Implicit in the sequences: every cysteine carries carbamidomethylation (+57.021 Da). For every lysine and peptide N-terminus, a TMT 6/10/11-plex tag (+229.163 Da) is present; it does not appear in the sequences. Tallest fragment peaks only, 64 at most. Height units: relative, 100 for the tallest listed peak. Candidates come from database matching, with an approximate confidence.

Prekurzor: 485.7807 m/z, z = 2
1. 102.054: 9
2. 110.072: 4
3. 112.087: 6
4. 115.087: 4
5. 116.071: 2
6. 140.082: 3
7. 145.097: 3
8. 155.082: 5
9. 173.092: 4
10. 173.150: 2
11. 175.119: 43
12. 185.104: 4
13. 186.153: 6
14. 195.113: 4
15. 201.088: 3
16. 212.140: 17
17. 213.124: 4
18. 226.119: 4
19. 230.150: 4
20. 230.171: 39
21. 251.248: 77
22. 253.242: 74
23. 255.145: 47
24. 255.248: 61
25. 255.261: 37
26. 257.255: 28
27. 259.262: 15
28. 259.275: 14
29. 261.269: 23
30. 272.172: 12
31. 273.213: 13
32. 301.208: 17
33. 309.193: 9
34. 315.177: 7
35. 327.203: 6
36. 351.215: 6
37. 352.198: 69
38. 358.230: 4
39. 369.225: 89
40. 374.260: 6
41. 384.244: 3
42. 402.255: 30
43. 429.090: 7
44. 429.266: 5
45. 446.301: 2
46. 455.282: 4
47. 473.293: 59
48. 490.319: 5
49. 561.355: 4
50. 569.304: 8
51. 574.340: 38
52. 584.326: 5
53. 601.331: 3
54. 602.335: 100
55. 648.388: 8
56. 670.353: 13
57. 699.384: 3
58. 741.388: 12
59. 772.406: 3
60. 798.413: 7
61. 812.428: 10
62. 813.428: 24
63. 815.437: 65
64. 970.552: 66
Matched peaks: y1+ +R at 175.119; y2+ +P at 272.172; y3+ +P at 369.225; y5+ +AE at 569.304; y6+ +T at 670.353; b1+ +A at 301.208; b2+ +T at 402.255; b3+ +A at 473.293; b4+ +E at 602.335; b5+ +P at 699.384; y2-NH3+ at 255.145; y3-H2O+ at 351.215; y3-NH3+ at 352.198; b2-H2O+ at 384.244; b3-H2O+ at 455.282; b4-H2O+ at 584.326; a1+ at 273.213; a2+ at 374.260; a4+ at 574.340; parent+ at 970.552; int(TA-CO) at 145.097; int(TA-H2O) at 155.082; int(TA) at 173.092; int(PP) at 195.113; int(AE) at 201.088; immonium E at 102.054; immonium R-NH3 at 112.087; tag ion at 230.171
Matches:
1) ATAEPPR: confident, 99%
Mods: only the fixed ones; Error: +2.3 ppm; Bond coverage: 6 of 6; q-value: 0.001; Source protein: L-lactate dehydrogenase (A0A3Q2GQM8); Position in protein: 15-21; Organism: Cyprinodon variegatus; Measured neutral mass: 969.547 Da; Peptide ends: one end was not made by the enzyme

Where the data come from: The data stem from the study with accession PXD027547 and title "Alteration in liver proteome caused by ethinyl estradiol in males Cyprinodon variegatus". Sample source (organism): Cyprinodon variegatus. Sample conditions: run type: fraction series; material: liver; sex: male; TMT mix: 5 ethinyl estradiol 100 ng/L pools and 5 solvent control (DMSO) pools; time: 7 days exposure. Cleavage enzyme: trypsin. Instrument = LTQ Orbitrap Elite.